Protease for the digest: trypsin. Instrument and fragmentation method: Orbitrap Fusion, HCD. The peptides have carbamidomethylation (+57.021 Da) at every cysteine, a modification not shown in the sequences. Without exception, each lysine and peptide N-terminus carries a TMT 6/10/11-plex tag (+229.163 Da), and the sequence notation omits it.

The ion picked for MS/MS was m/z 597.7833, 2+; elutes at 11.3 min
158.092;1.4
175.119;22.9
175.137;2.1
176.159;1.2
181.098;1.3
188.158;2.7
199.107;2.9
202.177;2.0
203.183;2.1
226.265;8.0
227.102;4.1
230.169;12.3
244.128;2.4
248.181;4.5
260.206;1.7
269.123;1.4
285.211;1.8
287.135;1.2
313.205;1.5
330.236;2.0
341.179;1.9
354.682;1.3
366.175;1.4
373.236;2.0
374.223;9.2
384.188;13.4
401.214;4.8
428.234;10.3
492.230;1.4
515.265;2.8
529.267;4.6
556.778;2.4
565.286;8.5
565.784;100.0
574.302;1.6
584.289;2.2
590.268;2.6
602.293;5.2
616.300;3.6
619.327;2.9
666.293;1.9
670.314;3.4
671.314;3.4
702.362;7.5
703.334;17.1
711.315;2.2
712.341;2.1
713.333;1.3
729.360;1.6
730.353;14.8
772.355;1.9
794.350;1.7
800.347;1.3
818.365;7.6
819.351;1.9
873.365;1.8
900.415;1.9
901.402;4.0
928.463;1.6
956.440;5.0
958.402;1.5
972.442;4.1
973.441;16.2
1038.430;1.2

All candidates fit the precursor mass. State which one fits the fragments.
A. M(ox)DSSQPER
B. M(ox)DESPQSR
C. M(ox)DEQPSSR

A, that is, M(ox)DSSQPER.

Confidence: near certain, 99%
Assigned peaks: y1 +R at 175.119, y3 +PE at 401.214, y4 +Q at 529.267, y5 +S at 616.300, y6 +S at 703.334, y7 +D at 818.365, b2 +M(ox)D at 492.230, b4 +SS at 666.293, b5 +Q at 794.350, y1-NH3 at 158.092, y2-NH3 at 287.135, y3-NH3 at 384.188, y7-H2O at 800.347, b2-CH4SO at 428.234, b3-CH4SO at 515.265, b4-CH4SO at 602.293, b5-CH4SO at 730.353, prec-CH4SO++ at 565.784, whole tag at 230.169